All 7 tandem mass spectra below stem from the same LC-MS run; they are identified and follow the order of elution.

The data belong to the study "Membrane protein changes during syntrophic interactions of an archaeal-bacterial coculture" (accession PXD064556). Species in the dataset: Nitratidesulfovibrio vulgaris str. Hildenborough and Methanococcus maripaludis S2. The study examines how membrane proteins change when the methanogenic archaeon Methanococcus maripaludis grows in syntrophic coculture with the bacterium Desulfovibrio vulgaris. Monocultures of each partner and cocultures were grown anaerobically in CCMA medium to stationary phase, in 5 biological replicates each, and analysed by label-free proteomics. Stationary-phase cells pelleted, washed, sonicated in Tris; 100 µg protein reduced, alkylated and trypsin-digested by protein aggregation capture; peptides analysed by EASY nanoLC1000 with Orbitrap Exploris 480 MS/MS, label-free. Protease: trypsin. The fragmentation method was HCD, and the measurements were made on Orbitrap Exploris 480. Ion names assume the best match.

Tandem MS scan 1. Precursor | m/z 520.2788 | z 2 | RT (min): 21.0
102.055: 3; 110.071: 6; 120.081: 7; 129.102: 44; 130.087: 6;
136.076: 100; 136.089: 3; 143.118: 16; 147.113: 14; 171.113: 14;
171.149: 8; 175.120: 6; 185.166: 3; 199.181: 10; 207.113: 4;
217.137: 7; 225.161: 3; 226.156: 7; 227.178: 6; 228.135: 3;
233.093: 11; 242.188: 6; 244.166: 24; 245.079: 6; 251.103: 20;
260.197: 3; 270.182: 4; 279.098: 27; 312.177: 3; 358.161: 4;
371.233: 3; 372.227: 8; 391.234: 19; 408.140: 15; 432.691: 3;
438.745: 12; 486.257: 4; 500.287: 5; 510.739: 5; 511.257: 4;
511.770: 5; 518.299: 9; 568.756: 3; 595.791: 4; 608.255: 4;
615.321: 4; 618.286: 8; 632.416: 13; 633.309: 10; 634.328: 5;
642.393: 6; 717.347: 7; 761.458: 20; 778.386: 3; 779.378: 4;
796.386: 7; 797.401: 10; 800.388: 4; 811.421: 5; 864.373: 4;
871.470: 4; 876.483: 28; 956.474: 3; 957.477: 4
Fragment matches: 102.055 E immonium, 120.081 F immonium, 129.102 y1-H2O, 130.087 y1-NH3, 136.076 Y immonium, 147.113 y1, 226.156 y2-H2O, 242.188 internal LK, 244.166 y2, 245.079 internal DE, 251.103 a2, 279.098 b2, 358.161 internal DEL, 372.227 y6-H2O^2+, 391.234 y3, 408.140 b3, 438.745 y7^2+, 486.257 internal DELK, 518.299 internal ELKF, 632.416 y5, 761.458 y6, 796.386 b6, 876.483 y7
Possible sequences:
#1 YDELKFPK (confidence 99%)
Error: +4.3 ppm | Share of listed intensity explained: 64% | Observed mass: 1038.543 Da | Order not fixed by the main ion series: L4-K5

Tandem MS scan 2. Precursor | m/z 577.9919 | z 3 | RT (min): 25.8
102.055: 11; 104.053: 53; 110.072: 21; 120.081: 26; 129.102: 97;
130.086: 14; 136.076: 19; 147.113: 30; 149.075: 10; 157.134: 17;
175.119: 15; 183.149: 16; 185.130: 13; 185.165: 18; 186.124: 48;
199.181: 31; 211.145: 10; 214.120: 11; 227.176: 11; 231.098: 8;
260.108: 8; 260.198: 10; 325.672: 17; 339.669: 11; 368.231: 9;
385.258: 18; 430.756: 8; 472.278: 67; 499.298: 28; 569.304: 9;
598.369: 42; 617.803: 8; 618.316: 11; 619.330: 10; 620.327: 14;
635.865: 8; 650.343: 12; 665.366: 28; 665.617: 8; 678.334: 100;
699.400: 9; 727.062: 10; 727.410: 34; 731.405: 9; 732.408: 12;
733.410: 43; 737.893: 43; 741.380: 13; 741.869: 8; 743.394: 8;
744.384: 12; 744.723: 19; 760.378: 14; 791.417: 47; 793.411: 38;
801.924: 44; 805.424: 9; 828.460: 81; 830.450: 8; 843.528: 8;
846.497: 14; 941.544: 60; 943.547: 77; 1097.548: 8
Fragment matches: 102.055 E immonium, 110.072 H immonium, 175.119 y1, 339.669 b8^2+, 368.231 y3-NH3, 385.258 y3, 499.298 y4, 598.369 y5, 650.343 a8, 678.334 b8, 727.410 y6, 791.417 b9, 828.460 y7, 941.544 y8
Possible sequences:
#1 AAGHGANVIITEVNPIR (confidence 99%)
Error: +6.4 ppm | Share of listed intensity explained: 32% | Observed mass: 1730.954 Da | Order not fixed by the main ion series: A1-V8, P15-I16

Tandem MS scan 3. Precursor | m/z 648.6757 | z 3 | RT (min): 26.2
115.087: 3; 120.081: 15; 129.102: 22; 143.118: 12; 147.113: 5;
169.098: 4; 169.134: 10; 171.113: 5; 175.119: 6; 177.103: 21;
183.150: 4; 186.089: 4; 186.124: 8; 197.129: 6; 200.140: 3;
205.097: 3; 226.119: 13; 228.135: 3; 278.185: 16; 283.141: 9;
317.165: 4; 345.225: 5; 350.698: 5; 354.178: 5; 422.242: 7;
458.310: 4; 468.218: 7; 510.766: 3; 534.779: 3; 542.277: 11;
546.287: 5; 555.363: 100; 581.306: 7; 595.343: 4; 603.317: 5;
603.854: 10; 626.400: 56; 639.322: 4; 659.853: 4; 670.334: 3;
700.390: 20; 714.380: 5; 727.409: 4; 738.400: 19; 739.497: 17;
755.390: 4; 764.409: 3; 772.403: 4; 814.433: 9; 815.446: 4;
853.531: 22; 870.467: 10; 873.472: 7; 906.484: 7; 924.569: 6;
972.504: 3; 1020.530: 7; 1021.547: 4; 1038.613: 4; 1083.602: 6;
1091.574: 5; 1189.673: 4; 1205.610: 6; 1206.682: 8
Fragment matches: 120.081 F immonium, 129.102 y1-H2O, 147.113 y1, 177.103 a2, 205.097 b2, 350.698 y6^2+, 700.390 y6, 772.403 y14^2+, 814.433 y7, 870.467 y16^2+, 972.504 precursor^2+
Possible sequences:
#1 GFPVKLDTNGTNPDLVEK (confidence 90%)
Error: +2.7 ppm | Share of listed intensity explained: 19% | Observed mass: 1943.005 Da | Order not fixed by the main ion series: G1-F2, P3-V4, K5-T11, P13-E17
Probably co-isolated: GKMPQPVPANANLAPLVAR [z=3] - 175.119 y1, 186.124 b2, 317.165 b3, 345.225 y3, 458.310 y4, 542.277 b5, 555.363 y5, 626.400 y6, 738.400 b7, 853.531 y8, 906.484 b9, 924.569 y9, 1020.530 b10, 1038.613 y10, 1091.574 b11, 1205.610 b12

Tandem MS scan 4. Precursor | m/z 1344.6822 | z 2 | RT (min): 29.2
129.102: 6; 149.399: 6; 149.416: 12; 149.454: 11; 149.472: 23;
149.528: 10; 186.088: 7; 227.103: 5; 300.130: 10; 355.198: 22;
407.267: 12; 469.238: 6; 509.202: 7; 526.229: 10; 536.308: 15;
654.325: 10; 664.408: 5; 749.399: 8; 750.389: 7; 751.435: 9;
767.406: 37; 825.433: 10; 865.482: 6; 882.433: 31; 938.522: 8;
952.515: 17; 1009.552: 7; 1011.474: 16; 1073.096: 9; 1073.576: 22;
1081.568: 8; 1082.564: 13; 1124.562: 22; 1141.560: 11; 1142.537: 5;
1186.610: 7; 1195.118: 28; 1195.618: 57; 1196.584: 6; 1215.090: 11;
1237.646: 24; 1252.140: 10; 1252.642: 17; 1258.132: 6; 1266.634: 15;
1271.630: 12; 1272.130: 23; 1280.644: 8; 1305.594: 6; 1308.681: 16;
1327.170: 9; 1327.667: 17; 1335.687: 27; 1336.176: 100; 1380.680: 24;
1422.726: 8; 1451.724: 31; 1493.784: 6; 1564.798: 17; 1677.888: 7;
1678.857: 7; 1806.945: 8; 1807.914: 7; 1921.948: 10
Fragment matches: 129.102 y1-H2O, 186.088 b2, 227.103 internal PE, 300.130 b3, 355.198 internal PEK, 407.267 y3, 509.202 b5-NH3, 526.229 b5, 536.308 y4, 654.325 b6, 664.408 y5, 749.399 b7-H2O, 750.389 b7-NH3, 751.435 y6, 767.406 b7, 865.482 y7, 882.433 b8, 952.515 y8, 1011.474 b9, 1081.568 y9, 1124.562 b10, 1141.560 b21^2+, 1186.610 y21-NH3^2+, 1195.118 y21^2+, 1195.618 y21^2+ isotope, 1215.090 b22^2+, 1237.646 b11, 1252.140 y22^2+, 1252.642 y22^2+ isotope, 1266.634 y11, 1271.630 b23^2+, 1272.130 b23^2+ isotope, 1308.681 b12, 1335.687 precursor-H2O^2+, 1336.176 precursor-NH3^2+, 1380.680 y12, 1422.726 b13, 1451.724 y13, 1493.784 b14, 1564.798 y14, 1677.888 y15, 1806.945 y16, 1921.948 y17
Possible sequences:
#1 ANNPEKIDELLANANESNSKEFLK (confidence 99%)
Error: +3.6 ppm | Share of listed intensity explained: 78% | Observed mass: 2687.350 Da | Order not fixed by the main ion series: A1-N2, P4-E5

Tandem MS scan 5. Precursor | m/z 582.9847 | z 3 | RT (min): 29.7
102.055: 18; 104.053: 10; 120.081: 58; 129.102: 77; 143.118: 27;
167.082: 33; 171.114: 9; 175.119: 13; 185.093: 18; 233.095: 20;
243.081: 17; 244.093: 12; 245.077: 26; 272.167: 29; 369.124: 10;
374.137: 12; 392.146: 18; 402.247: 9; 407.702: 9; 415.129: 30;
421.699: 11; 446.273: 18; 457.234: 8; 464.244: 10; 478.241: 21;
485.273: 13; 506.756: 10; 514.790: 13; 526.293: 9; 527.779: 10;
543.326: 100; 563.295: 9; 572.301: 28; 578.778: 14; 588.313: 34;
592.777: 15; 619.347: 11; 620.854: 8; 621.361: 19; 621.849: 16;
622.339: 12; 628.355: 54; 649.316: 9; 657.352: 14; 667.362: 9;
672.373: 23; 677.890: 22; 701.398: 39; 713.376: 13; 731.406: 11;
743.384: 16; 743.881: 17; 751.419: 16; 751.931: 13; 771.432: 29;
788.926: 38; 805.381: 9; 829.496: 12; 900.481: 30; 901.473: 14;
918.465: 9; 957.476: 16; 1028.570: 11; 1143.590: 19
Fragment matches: 102.055 E immonium, 120.081 F immonium, 143.118 a2, 171.114 b2, 175.119 y1, 402.247 y3, 588.313 y5, 667.362 y11^2+, 701.398 y6, 731.406 y12^2+, 788.926 y13^2+, 805.381 b7, 829.496 y7, 918.465 b8
Possible sequences:
#1 AVDKDEFLKIADNIR (confidence 99%)
Error: +0.6 ppm | Share of listed intensity explained: 23% | Observed mass: 1745.932 Da | Order not fixed by the main ion series: A1-V2, D5-F7, A11-D12, N13-I14
Probably co-isolated: EDFVGGLKEVEPSALR [z=3] - 245.077 b2, 392.146 b3, 446.273 y4, 543.326 y5, 672.373 y6, 900.481 y8

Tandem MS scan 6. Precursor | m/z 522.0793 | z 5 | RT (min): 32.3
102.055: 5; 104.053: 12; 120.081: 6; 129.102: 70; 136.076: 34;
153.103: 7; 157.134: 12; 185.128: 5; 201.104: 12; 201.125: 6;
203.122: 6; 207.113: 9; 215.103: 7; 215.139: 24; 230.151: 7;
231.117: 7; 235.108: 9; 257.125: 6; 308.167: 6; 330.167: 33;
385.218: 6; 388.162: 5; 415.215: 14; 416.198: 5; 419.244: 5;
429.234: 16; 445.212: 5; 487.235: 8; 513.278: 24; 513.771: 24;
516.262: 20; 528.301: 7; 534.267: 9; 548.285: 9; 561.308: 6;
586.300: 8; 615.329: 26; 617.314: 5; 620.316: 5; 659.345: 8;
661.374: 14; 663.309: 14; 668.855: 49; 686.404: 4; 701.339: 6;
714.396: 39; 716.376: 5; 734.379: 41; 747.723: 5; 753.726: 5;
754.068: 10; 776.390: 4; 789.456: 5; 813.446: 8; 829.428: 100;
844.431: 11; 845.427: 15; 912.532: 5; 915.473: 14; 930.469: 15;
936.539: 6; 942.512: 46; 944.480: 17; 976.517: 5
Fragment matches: 102.055 E immonium, 104.053 M immonium, 129.102 y1-H2O, 136.076 Y immonium, 207.113 a2, 235.108 b2, 330.167 internal IES, 388.162 internal SYH, 516.262 y4-H2O, 534.267 y4, 663.309 y5, 714.396 y12-H2O^2+, 753.726 y19^3+, 776.390 y6, 976.517 y8
Possible sequences:
#1 YAIENVKMPDDLKLSIIESYHK (confidence 90%)
Error: +5.3 ppm | Share of listed intensity explained: 29% | Observed mass: 2605.360 Da | Order not fixed by the main ion series: Y1-A2, E4-L14, S15-I16, S19-K22

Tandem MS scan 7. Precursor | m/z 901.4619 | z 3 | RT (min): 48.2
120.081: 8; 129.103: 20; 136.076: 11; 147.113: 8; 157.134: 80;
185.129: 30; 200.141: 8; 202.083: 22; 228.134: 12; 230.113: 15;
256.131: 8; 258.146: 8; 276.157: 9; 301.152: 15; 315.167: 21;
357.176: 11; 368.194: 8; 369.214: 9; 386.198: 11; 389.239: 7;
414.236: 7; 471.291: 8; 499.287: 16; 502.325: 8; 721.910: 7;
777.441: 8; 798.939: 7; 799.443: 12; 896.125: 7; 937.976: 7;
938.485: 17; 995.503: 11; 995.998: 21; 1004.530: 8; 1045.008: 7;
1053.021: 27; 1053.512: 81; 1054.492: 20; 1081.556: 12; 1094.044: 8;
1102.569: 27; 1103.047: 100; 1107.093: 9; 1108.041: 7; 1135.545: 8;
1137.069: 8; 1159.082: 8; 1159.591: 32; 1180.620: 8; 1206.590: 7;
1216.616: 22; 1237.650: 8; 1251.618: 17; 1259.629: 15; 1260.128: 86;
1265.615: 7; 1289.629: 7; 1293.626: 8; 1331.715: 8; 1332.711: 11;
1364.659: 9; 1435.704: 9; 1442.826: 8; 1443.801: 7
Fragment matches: 120.081 F immonium, 129.103 y1-H2O, 136.076 Y immonium, 147.113 y1, 157.134 a2, 185.129 b2, 258.146 y2-H2O, 276.157 y2, 315.167 internal ISN, 368.194 b4-H2O, 386.198 b4, 389.239 y3, 414.236 internal SNLV, 471.291 a5, 499.287 b5, 502.325 y4, 798.939 y12^2+, 799.443 y12^2+ isotope, 937.976 y14^2+, 995.503 y15^2+, 995.998 y15^2+ isotope, 1053.021 y16^2+, 1094.044 y17-NH3^2+, 1159.082 y18^2+, 1259.629 y20^2+
Possible sequences:
#1 AISNLVDDYDELERKYFELIEK (confidence 99%)
Error: +5.6 ppm | Share of listed intensity explained: 35% | Observed mass: 2701.364 Da | Order not fixed by the main ion series: A1-I2, S3-N4, Y9-D10, E11-E18